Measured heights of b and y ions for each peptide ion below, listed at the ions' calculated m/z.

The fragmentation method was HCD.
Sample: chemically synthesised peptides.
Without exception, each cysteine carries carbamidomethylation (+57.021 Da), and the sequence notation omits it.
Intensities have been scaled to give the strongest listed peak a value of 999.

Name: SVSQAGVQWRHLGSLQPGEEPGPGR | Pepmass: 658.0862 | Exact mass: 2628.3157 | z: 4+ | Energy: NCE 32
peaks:
	165.100;15 (y3++)
	175.119;48 (y1)
	187.108;149 (b2)
	193.611;16 (y4++)
	232.140;21 (y2)
	242.137;244 (y5++)
	274.140;18 (b3)
	329.193;69 (y3)
	386.215;172 (y4)
	402.198;12 (b4)
	448.217;291 (y9++)
	473.235;21 (b5)
	483.267;999 (y5)
	512.246;16 (y10++)
	530.257;17 (b6)
	611.324;22 (b17+++)
	612.304;168 (y12++)
	612.310;168 (y6)
	618.815;32 (b11++)
	629.325;14 (b7)
	640.815;12 (y13++)
	675.357;41 (b12++)
	703.868;35 (b13++)
	741.353;102 (y7)
	747.384;69 (b14++)
	757.384;30 (b8)
	798.374;118 (y8)
	803.926;96 (b15++)
	815.079;24 (y23+++)
	843.937;15 (y16++)
	867.955;409 (b16++)
	895.427;347 (y9)
	916.482;33 (b17++)
	936.977;17 (y17++)
	943.463;11 (b9)
	944.992;36 (b18++)
	1001.006;28 (y18++)
	1009.514;59 (b19++)
	1050.540;14 (y19++)
	1074.035;31 (b20++)
	1079.051;8 (y20++)
	1099.564;14 (b10)
	1114.570;10 (y21++)
	1236.623;13 (b11)
	1349.707;15 (b12)
	1734.903;8 (b16)
$$$$

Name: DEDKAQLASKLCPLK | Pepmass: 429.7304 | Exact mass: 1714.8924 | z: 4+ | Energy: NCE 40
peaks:
	147.113;999 (y1)
	245.077;250 (b2)
	260.197;220 (y2)
	357.250;823 (y3)
	360.104;47 (b3)
	379.733;158 (y6++)
	423.249;247 (y7++)
	458.768;279 (y8++)
	491.282;35 (y13+++)
	515.310;86 (y9++)
	517.280;440 (y4)
	559.236;76 (b5)
	614.858;44 (y11++)
	630.364;468 (y5)
	687.294;48 (b6)
	758.459;161 (y6)
	845.491;202 (y7)
	916.528;150 (y8)
$$$$

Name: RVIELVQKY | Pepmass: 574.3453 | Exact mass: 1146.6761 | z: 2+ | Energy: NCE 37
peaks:
	182.081;70 (y1)
	249.655;20 (b4++)
	256.177;37 (b2)
	306.197;15 (b5++)
	310.176;427 (y2)
	355.732;8 (b6++)
	369.261;78 (b3)
	419.761;2 (b7++)
	438.235;25 (y3)
	483.808;4 (b8++)
	498.303;749 (b4)
	537.303;8 (y4)
	611.388;999 (b5)
	710.456;737 (b6)
	838.515;464 (b7)
	966.609;33 (b8)
$$$$

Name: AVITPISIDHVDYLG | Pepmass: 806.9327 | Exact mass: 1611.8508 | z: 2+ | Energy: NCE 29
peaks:
	171.113;603 (b2)
	189.123;144 (y2)
	284.197;541 (b3)
	352.187;19 (y3)
	385.245;550 (b4)
	482.297;24 (b5)
	566.282;13 (y5)
	566.288;13 (y10++)
	595.381;19 (b6)
	614.814;256 (y11++)
	631.343;9 (b12++)
	665.338;60 (y12++)
	682.413;8 (b7)
	703.341;111 (y6)
	712.875;32 (b13++)
	818.368;80 (y7)
	931.452;41 (y8)
	1018.484;213 (y9)
	1047.583;13 (b10)
	1131.568;63 (y10)
	1146.652;19 (b11)
	1228.621;999 (y11)
	1261.679;78 (b12)
	1329.668;275 (y12)
	1424.742;94 (b13)
	1442.753;82 (y13)
$$$$

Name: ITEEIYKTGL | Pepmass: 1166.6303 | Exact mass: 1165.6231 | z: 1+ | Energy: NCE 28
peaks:
	344.182;47 (b3)
	418.266;549 (y4)
	473.224;854 (b4)
	581.329;499 (y5)
	586.308;515 (b5)
	694.413;110 (y6)
	749.372;350 (b6)
	823.456;89 (y7)
	877.467;180 (b7)
	952.499;55 (y8)
	978.514;999 (b8)
	1035.536;316 (b9)
	1053.546;67 (y9)
$$$$

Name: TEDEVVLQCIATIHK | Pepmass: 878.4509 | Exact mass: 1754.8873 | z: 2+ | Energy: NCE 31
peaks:
	147.113;186 (y1)
	231.098;363 (b2)
	284.172;363 (y2)
	346.124;388 (b3)
	397.256;117 (y3)
	475.167;517 (b4)
	498.303;354 (y4)
	569.341;124 (y5)
	574.235;424 (b5)
	673.304;104 (b6)
	842.455;425 (y7)
	970.514;366 (y8)
	1083.598;999 (y9)
	1182.666;664 (y10)
	1281.735;149 (y11)
$$$$

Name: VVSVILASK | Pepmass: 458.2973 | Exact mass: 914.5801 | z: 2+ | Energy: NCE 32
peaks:
	147.113;163 (y1)
	199.144;330 (b2)
	234.145;110 (y2)
	286.176;48 (b3)
	305.182;215 (y3)
	418.266;209 (y4)
	531.350;165 (y5)
	630.419;44 (y6)
	717.451;999 (y7)
	769.482;31 (b8)
	816.519;93 (y8)
$$$$

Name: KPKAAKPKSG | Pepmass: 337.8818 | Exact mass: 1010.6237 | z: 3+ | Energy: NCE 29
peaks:
	226.155;999 (b2)
	361.240;173 (b7++)
	388.219;608 (y4)
	393.745;207 (y8++)
	442.272;980 (y9++)
	496.324;407 (b5)
	658.388;496 (y7)
	786.483;199 (y8)
$$$$

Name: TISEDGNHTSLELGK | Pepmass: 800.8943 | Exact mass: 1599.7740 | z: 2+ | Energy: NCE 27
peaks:
	147.113;87 (y1)
	204.134;329 (y2)
	215.139;260 (b2)
	302.171;63 (b3)
	317.218;259 (y3)
	446.261;77 (y4)
	528.278;74 (y10++)
	546.241;40 (b5)
	585.791;74 (y11++)
	642.789;24 (b12++)
	646.377;83 (y6)
	650.312;71 (y12++)
	693.828;999 (y13++)
	747.425;138 (y7)
	750.370;100 (y14++)
	854.364;80 (b8)
	884.484;84 (y8)
	955.412;39 (b9)
	998.527;33 (y9)
	1055.548;183 (y10)
	1155.528;76 (b11)
	1170.575;173 (y11)
	1284.570;245 (b12)
	1299.618;71 (y12)
	1386.650;503 (y13)
	1397.654;177 (b13)
	1454.676;62 (b14)
$$$$

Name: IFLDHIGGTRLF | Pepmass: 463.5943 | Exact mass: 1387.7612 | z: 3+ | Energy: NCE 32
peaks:
	166.086;311 (y1)
	261.160;79 (b2)
	279.170;591 (y2)
	450.756;290 (y8++)
	508.270;135 (y9++)
	564.812;165 (y10++)
	593.341;90 (y5)
	626.330;119 (b5)
	638.346;235 (y11++)
	650.362;999 (y6)
	763.446;483 (y7)
	900.505;156 (y8)
	1015.532;162 (y9)
$$$$

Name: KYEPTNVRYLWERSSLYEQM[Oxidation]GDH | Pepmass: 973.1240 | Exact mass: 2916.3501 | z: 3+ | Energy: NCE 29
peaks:
	156.077;999 (y1)
	271.104;121 (y2)
	292.166;59 (b2)
	328.125;167 (y3)
	421.208;193 (b3)
	475.161;69 (y4)
	669.791;60 (y11++)
	868.449;63 (b13++)
	1012.023;73 (b16++)
	1093.555;81 (b17++)
	1158.076;156 (b18++)
	1222.106;104 (b19++)
	1249.082;111 (y20++)
	1295.623;31 (b20++)
	1313.603;51 (y21++)
	1324.134;41 (b21++)
	1381.648;206 (b22++)
	1395.135;44 (y22++)
$$$$

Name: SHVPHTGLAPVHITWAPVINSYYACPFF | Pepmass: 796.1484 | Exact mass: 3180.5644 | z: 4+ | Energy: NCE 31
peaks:
	166.086;200 (y1)
	225.098;376 (b2)
	313.155;255 (y2)
	324.167;622 (b3)
	410.207;817 (y3)
	450.738;165 (b9++)
	568.970;100 (b16+++)
	570.238;132 (y4)
	634.344;220 (b18+++)
	673.870;109 (b13++)
	724.394;138 (b14++)
	739.064;115 (b21+++)
	817.434;164 (b15++)
	852.952;999 (b16++)
	901.478;102 (b17++)
	951.013;789 (b18++)
	1007.555;241 (b19++)
	1064.576;121 (b20++)
	1108.092;142 (b21++)
$$$$